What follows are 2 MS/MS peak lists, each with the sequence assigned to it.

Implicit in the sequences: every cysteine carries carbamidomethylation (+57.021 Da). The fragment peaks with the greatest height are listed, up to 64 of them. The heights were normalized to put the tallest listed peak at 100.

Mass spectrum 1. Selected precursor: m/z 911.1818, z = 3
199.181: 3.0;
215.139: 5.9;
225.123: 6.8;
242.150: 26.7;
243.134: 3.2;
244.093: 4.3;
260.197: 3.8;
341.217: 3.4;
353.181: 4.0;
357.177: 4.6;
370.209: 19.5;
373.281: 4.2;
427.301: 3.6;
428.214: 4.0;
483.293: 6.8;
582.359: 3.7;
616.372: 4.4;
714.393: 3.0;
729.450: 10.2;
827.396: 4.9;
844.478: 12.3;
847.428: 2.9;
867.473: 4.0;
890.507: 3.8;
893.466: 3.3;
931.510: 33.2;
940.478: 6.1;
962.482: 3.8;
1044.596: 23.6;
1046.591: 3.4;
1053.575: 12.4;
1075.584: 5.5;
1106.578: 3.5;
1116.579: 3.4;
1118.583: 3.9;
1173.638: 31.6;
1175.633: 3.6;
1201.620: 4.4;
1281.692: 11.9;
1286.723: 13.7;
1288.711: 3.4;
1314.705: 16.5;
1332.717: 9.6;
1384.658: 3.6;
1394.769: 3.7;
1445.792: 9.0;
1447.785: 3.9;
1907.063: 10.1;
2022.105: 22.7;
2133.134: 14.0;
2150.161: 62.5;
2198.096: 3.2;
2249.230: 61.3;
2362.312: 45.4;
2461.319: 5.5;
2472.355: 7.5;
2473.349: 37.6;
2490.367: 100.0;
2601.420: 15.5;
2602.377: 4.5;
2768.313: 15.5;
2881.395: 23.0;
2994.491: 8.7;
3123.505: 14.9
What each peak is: {"y2": 260.197, "y3": 373.281, "y5": 616.372, "y6": 729.450, "y7": 844.478, "y8": 931.510, "y9": 1044.596, "y10": 1173.638, "y11": 1286.723, "y18": 2022.105, "y19": 2150.161, "y19 2+": 1075.584, "y20": 2249.230, "y21": 2362.312, "y22": 2490.367, "b2": 242.150, "b3": 370.209, "b4": 483.293, "b5": 582.359, "b7": 847.428, "b10": 1118.583, "b12": 1332.717, "b13": 1445.792, "y19-NH3": 2133.134, "y22-NH3": 2473.349, "y23-NH3": 2601.420, "b2-NH3": 225.123, "b3-NH3": 353.181, "b12-H2O": 1314.705, "internal-LT": 215.139, "internal-LE": 243.134, "internal-NE": 244.093, "internal-QLV": 341.217, "internal-LNE": 357.177}
Peptide: IQQLVQDIASLTLLEISDLNELLK + a sodium ion in place of a proton (+21.982 Da) (site open)
Certainty: 0.90

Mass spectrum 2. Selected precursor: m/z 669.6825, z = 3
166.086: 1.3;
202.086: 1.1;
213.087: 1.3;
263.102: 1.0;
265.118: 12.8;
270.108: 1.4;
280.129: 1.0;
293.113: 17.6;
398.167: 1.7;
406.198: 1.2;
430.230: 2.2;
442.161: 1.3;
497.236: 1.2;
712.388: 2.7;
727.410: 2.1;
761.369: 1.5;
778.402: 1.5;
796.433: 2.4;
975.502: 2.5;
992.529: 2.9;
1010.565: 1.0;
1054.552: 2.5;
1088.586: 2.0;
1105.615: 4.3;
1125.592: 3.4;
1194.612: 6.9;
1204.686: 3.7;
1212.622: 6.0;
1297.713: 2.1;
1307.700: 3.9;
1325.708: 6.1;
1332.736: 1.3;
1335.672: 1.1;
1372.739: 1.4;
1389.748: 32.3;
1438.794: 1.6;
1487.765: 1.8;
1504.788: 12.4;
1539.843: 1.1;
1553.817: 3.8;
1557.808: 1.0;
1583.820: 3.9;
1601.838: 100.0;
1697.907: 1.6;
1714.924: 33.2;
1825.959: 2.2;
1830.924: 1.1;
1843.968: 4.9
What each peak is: {"y6": 778.402, "y8": 992.529, "y9": 1105.615, "y10": 1204.686, "y11": 1332.736, "y12": 1389.748, "y13": 1504.788, "y14": 1601.838, "y15": 1714.924, "y16": 1843.968, "b2": 293.113, "b3": 406.198, "y6-NH3": 761.369, "y8-NH3": 975.502, "y9-NH3": 1088.586, "y12-NH3": 1372.739, "y13-NH3": 1487.765, "y14-H2O": 1583.820, "y15-NH3": 1697.907, "y16-H2O": 1825.959, "b11-NH3": 1212.622, "a2": 265.118, "internal-PD": 213.087, "internal-PDG": 270.108, "internal-PDGQ": 398.167, "internal-PDGQV": 497.236}
Peptide: YELPDGQVITIGNERFR
Certainty: 0.99

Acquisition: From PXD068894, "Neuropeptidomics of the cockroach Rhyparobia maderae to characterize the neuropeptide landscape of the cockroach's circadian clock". Neuropeptidomics of the Madeira cockroach nervous system to catalogue neuropeptides present in the circadian clock (accessory medulla). Pooled extracts of brain/retrocerebral complex and accessory medulla tissue were analysed by nanoLC-Orbitrap MS and matched against transcriptome-predicted precursors. Pooled tissues extracted in 50% methanol/1% formic acid, sonicated, centrifuged, methanol removed, desalted on C18 StageTips; EASY nanoLC 1000 coupled to Q Exactive Plus, data-dependent MS/MS, PEAKS identification. Proteins were digested with trypsin. The instrument in this experiment was Q Exactive Plus.